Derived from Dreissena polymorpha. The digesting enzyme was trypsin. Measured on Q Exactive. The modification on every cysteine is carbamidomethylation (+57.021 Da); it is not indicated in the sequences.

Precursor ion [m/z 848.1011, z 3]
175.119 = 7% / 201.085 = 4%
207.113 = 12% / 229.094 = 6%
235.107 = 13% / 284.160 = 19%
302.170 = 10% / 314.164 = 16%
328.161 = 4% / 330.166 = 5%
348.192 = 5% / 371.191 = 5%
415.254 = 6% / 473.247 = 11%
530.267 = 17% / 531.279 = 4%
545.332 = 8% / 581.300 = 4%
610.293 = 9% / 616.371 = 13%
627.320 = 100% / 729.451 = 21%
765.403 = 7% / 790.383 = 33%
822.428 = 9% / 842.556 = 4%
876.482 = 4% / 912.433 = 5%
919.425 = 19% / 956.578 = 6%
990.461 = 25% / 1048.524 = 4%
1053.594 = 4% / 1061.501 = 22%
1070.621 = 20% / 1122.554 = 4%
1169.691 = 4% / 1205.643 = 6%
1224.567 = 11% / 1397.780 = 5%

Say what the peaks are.
y1 175.119; y4 473.247; y5 530.267; y6 627.320; y6++ 314.164; y7 790.383; y8 919.425; y9 990.461; y10 1061.501; y11 1224.567; b3 302.170; b4 415.254; b8 876.482; b11 1205.643; y6-NH3 610.293; b3-H2O 284.160; int. AE 201.085; int. YA-CO 207.113; int. YA 235.107; int. LTD 330.166; int. SLF 348.192

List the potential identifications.
STLINSLFLTDLYAAEYPGPSNR (almost certain)

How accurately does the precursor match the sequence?
Using the theoretical m/z of 848.0990, one obtains an error of +2.5 ppm.